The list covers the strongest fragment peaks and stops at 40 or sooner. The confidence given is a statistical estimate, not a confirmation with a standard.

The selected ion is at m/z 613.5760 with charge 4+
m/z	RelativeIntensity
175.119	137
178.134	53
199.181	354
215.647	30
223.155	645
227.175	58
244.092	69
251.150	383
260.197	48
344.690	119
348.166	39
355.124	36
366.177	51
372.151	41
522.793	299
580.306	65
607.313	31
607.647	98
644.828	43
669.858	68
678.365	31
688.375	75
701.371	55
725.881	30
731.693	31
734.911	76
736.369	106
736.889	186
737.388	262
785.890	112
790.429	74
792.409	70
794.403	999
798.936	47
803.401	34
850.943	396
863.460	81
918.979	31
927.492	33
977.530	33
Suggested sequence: LIQDQQEQIQHLK(cam)STTNELK (0.35)
Measured neutral mass: 2450.275 Da
Fragment matches:
- a2, 199.18
- b2, 227.18
- y2, 260.20
- b5-H2O, 580.31
- y11-NH3^2, 669.86
- y11^2, 678.37
- y12^2, 734.91
- y13-NH3^2, 790.43
- y7, 792.41
- y13^2, 798.94
- y14^2, 863.46
- y15-NH3^2, 918.98
- y15^2, 927.49
- y8, 977.53

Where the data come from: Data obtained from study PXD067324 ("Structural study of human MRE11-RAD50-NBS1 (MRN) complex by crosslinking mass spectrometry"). In terms of species, the sample is from Homo sapiens. Sample conditions: material: purified recombinant MRN complex with ATM and DNA; strain: Expi293F (expression host); treatment: BS3 crosslinking with 80 bp dsDNA, ATP and ATM; extract: in-gel trypsin digest. Digestion: trypsin. The spectra were recorded on Orbitrap Exploris 480. Processing: isotope clusters collapsed and converted to charge 1; other peaks left as measured.